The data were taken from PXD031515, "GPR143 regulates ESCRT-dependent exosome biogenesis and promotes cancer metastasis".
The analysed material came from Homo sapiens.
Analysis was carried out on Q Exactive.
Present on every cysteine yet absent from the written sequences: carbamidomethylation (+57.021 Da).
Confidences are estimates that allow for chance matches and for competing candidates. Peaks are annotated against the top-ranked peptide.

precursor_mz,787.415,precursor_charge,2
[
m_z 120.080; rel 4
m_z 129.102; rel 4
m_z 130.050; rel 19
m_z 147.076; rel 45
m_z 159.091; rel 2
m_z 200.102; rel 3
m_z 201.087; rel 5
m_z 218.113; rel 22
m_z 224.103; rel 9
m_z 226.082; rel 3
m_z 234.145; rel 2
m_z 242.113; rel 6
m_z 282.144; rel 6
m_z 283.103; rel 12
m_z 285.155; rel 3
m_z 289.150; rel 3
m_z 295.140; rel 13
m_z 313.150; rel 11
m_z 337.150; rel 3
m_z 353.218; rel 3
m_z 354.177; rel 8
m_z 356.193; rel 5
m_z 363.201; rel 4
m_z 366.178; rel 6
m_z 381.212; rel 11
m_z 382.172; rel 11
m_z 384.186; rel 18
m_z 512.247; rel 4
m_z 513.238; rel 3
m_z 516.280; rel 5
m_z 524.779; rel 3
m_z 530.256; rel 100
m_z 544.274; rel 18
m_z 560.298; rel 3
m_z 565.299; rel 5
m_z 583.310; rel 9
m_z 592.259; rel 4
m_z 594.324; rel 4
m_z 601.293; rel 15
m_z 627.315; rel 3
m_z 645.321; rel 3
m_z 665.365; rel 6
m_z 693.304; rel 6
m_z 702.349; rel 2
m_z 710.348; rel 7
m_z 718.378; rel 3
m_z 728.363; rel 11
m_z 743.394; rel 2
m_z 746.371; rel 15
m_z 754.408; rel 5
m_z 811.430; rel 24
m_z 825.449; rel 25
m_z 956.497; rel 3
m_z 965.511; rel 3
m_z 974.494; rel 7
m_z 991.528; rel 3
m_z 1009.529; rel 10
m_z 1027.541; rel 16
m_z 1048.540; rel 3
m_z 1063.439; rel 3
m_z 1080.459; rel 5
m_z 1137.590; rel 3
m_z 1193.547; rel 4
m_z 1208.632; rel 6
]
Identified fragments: nothing assigned
Best candidate: no reliable match